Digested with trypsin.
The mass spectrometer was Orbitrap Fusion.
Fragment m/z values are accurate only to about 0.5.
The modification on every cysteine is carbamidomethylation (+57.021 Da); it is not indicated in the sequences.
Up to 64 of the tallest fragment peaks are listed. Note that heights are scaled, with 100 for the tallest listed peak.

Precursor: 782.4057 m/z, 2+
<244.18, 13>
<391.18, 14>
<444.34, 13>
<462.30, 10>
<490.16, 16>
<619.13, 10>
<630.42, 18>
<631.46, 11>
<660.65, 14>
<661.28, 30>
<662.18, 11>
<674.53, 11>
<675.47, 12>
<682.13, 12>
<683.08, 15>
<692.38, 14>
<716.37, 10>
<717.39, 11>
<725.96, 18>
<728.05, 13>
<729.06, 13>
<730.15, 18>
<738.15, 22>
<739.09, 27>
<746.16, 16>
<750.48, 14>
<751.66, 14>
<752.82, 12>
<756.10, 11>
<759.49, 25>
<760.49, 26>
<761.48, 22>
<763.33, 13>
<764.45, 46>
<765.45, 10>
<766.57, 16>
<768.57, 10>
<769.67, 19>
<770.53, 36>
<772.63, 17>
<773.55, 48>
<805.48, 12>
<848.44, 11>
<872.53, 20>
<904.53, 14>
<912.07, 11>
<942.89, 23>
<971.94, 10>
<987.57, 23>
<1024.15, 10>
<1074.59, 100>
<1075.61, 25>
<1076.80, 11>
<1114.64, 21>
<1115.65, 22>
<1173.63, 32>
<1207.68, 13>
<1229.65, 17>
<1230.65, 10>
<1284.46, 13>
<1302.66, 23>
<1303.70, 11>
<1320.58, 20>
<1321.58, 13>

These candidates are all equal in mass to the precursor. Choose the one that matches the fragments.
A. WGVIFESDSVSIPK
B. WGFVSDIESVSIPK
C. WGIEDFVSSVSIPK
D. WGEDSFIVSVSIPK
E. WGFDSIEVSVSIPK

B, i.e. WGFVSDIESVSIPK. Tally of matched b and y ions: 6 for A, 15 for B, 7 for C, 8 for D and 10 for E.

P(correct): 99%
Matched peaks:
m/z 444.34: y4
m/z 630.42: y6
m/z 759.49: y7
m/z 872.53: y8
m/z 987.57: y9
m/z 1074.59: y10
m/z 1173.63: y11
m/z 661.28: y12 2+
m/z 391.18: b3
m/z 490.16: b4
m/z 692.38: b6
m/z 805.48: b7
m/z 1207.68: b11
m/z 462.30: a4
m/z 244.18: b2 or y2
m/z 1302.66: b12-H2O or y12-H2O
m/z 1320.58: b12 or y12
m/z 773.55: precursor-H2O 2+
m/z 1075.61: y10 M+1